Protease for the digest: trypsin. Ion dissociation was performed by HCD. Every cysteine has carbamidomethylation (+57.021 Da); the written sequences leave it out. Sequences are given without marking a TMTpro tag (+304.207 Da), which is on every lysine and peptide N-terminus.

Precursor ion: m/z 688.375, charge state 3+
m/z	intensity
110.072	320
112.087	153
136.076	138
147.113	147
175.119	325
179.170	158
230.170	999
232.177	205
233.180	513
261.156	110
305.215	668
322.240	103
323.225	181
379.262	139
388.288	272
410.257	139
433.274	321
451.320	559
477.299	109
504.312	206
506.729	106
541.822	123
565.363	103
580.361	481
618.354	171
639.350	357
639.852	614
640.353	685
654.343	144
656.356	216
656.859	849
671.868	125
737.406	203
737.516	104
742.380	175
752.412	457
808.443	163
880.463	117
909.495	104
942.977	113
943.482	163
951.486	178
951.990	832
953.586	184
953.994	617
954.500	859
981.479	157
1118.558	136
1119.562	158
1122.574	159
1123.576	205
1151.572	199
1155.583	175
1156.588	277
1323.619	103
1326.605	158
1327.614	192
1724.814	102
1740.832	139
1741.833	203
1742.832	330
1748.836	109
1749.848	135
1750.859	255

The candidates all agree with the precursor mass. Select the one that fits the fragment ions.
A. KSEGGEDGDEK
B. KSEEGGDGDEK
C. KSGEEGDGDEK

KSEEGGDGDEK, choice B. Matches among the b and y ions: 9 for A, 11 for B and 7 for C.

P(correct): 99%
Matched peaks: 305.215 -> whole tag, 451.320 -> y1, 477.299 -> b3++, 541.822 -> b4++, 580.361 -> y2, 656.356 -> b7++, 737.516 -> b1, 742.380 -> b9++, 752.412 -> y4, 953.586 -> b3, 981.479 -> y7, 1326.605 -> y10, 1327.614 -> y10 13C